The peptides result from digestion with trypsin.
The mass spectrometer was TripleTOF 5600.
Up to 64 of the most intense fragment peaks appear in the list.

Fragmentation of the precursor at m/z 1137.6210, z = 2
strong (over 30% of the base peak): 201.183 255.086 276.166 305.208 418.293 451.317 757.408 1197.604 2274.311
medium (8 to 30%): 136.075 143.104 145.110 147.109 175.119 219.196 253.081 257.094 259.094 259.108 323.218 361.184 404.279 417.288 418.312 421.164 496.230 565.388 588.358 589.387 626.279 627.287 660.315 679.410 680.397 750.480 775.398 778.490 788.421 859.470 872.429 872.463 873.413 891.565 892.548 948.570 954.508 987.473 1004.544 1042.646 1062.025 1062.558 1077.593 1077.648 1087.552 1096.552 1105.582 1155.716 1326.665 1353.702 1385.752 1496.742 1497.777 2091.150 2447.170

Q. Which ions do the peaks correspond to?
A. 175.119 y_1 +R, 276.166 y_2 +T, 757.408 y_7, 872.463 y_8 +N[+0.9840], 987.473 y_9 +D, 1197.604 y_11 +PI, 1326.665 y_12 +E, 1496.742 y_14 +LG, 418.293 b_1 +[+304.2054]-I, 679.410 b_3 +FN, 778.490 b_4 +V, 891.565 b_5 +L, 948.570 b_6 +G, 1385.752 b_10-NH3, 750.480 a_4, 361.184 internal FNV

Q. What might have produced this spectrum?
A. [+304.2054]-IFNVLGEPIDN[+0.9840]LGPVDTR (confidence 0.98)

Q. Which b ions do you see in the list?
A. b1, b3, b4, b5 and b6.

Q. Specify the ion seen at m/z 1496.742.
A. m/z 1496.742 is identified as y_14, representing the last 14 residues (LGEPIDNLGPVDTR), charge 1+.

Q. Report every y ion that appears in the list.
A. y1, y2, y7, y8, y9, y11, y12 and y14.

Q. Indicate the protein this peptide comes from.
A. H(+)-transporting two-sector ATPase (Ahy_A02g008531, A0A445EF65), residues 71 to 88; number of other genes with the same peptide: 6.